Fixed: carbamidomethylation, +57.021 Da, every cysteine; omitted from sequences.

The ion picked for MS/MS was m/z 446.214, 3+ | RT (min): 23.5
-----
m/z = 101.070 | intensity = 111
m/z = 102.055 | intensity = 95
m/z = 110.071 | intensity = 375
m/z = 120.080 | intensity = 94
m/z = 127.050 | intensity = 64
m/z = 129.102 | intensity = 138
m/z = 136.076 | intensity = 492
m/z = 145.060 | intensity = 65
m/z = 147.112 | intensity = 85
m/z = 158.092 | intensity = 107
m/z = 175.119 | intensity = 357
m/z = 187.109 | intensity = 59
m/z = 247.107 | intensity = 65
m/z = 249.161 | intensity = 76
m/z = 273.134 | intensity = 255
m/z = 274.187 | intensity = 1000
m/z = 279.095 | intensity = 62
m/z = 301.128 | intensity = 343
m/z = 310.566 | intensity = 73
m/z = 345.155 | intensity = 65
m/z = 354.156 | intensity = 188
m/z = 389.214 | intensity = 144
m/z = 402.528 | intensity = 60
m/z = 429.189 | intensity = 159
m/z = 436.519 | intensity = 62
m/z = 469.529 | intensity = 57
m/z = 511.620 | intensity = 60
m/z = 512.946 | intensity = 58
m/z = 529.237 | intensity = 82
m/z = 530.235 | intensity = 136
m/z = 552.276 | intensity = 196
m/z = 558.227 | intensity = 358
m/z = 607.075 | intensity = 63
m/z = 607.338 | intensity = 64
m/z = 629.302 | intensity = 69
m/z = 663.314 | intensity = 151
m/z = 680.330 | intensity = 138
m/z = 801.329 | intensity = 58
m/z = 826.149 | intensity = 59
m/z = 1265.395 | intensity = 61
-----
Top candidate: HYAGEVQYDVR (prob. 99%)
Elemental formula: C59H85N17O19
Calculated monoisotopic mass: 1335.6208 Da
Matched intensity: 75%
Matched peaks: 175.12: y1+, 274.19: y2+, 389.21: y3+, 552.28: y4+, 680.33: y5+, 301.13: b2+, 429.19: b4+, 558.23: b5+, 158.09: y1-NH3+, 663.31: y5-NH3+, 354.16: b3-H2O+, 273.13: a2+, 530.24: a5+, 279.10: internal YD, 101.07: Imm-Q, 102.06: Imm-E, 110.07: Imm-H, 136.08: Imm-Y

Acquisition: Sample conditions: run type: standard. Peptide fragmentation: HCD. Source: synthetic peptides.